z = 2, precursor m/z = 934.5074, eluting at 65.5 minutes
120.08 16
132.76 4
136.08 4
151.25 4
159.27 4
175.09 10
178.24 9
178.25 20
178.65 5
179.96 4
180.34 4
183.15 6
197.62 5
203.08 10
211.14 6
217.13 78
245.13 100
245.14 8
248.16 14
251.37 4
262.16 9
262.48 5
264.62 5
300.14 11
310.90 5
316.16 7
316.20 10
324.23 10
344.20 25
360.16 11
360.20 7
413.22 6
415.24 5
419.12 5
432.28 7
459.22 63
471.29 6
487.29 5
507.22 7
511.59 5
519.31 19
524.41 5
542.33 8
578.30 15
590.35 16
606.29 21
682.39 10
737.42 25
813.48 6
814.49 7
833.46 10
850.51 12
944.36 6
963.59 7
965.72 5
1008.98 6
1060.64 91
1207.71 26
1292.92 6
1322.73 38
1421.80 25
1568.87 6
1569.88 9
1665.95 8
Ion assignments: 120.08 [imm F], 175.09 [a2], 203.08 [b2], 248.16 [y2], 300.14 [b3], 316.16 [int. APF], 324.23 [int. PII], 344.20 [int. PFV], 360.16 [int. DFP], 415.24 [int. APFV], 432.28 [y4], 459.22 [int. PFVD], 471.29 [int. FPII], 519.31 [y5], 542.33 [int. PIIFA], 590.35 [y6], 606.29 [int. PFVDF], 737.42 [y7], 833.46 [y15(2+)], 850.51 [y8], 963.59 [y9], 1060.64 [y10], 1207.71 [y11], 1322.73 [y12], 1421.80 [y13], 1568.87 [y14], 1569.88 [y14 M+1]
Hits:
1. MAPFVDFPIIFASALTK - 99%
Chemical formula: C91H138N18O22S | Theoretical neutral mass: 1866.9954 Da | Matched intensity: 56% | Bond coverage: 13 of 16 | Protein match: GTPase Der (der, A0A0S3ULG1) | Organism: Prevotella intermedia | Neutral mass: 1867.000 Da | Residues the ladder does not order: M1-A2, A14-L15, T16-K17

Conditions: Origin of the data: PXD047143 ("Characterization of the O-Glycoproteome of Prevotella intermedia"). The biological source of the sample is Prevotella intermedia ATCC 25611 = DSM 20706. Sample conditions: strain: ATCC 25611. The protein sample was treated with trypsin for digestion. How were the spectra acquired? On Orbitrap Fusion Lumos, using HCD.